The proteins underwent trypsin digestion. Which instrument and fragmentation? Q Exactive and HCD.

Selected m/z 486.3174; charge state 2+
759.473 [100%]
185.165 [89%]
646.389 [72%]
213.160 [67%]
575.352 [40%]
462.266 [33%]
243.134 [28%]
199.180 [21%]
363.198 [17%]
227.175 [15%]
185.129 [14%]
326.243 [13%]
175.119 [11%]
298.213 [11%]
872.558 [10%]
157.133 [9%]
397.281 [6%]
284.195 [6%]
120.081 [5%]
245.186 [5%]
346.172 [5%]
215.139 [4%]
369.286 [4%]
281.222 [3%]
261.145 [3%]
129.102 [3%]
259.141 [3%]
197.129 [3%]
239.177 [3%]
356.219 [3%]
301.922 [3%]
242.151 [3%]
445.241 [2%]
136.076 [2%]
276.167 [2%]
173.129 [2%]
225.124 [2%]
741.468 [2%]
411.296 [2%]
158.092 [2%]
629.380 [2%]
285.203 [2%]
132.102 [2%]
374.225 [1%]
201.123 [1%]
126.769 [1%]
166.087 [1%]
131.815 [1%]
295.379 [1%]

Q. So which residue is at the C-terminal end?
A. Arginine (R)

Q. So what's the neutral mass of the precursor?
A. From (m/z − 1.00728) × 2 we get 970.620 Da.

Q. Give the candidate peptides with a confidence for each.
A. VLLALVSTR, probability 99%

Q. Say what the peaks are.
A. internal LA-CO = 157.133 | y1-NH3 = 158.092 | y1 = 175.119 | internal LA = 185.129 | a2 = 185.165 | internal LL-CO = 199.180 | b2 = 213.160 | internal LL = 227.175 | y2-NH3 = 259.141 | y2 = 276.167 | internal ALV = 284.195 | internal LLA = 298.213 | b3 = 326.243 | y3-NH3 = 346.172 | y3 = 363.198 | a4 = 369.286 | b4 = 397.281 | internal LLAL = 411.296 | y4-NH3 = 445.241 | y4 = 462.266 | y5 = 575.352 | y6 = 646.389 | y7-H2O = 741.468 | y7 = 759.473 | y8 = 872.558

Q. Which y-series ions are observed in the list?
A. y1, y2, y3, y4, y5, y6, y7 and y8.

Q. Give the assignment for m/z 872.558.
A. The ion observed at m/z 872.558 is y8. It represents the last 8 residues (LLALVSTR), charge 1+.